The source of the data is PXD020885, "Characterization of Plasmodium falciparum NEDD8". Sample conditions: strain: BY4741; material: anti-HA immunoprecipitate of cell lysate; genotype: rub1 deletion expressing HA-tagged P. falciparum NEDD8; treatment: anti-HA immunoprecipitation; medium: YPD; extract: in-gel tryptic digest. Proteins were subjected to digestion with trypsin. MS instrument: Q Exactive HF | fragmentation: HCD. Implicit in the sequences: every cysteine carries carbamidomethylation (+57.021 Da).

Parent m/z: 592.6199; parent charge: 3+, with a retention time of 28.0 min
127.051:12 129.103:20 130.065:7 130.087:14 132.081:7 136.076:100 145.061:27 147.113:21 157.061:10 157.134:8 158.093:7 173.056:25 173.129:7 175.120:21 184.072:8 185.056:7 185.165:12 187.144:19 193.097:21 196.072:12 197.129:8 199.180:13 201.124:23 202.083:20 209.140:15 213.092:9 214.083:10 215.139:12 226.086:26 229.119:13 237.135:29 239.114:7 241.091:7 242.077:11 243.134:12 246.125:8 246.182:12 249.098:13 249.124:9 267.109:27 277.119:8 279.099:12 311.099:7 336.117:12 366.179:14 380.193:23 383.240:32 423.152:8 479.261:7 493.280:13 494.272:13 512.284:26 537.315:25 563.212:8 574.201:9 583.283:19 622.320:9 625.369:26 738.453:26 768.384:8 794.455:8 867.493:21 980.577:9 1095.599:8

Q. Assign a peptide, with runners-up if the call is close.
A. DGSNSGYDLELIEHVK - confident, 99%

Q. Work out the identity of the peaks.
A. imm(Y) at 136.076, y3 at 383.240, a2 at 145.061, y4 at 512.284, y6 at 738.453, y5 at 625.369, b2 at 173.056, internal-IEH at 380.193, y1 at 147.113, y7 at 867.493, y1-H2O at 129.103, y1-NH3 at 130.087, internal-EHV at 366.179, y4-H2O at 494.272, internal-LIEH at 493.280, y2 at 246.182, internal-GYD at 336.117, b3-H2O at 242.077, y8 at 980.577, y9 at 1095.599, internal-SGYD at 423.152, internal-IEHV at 479.261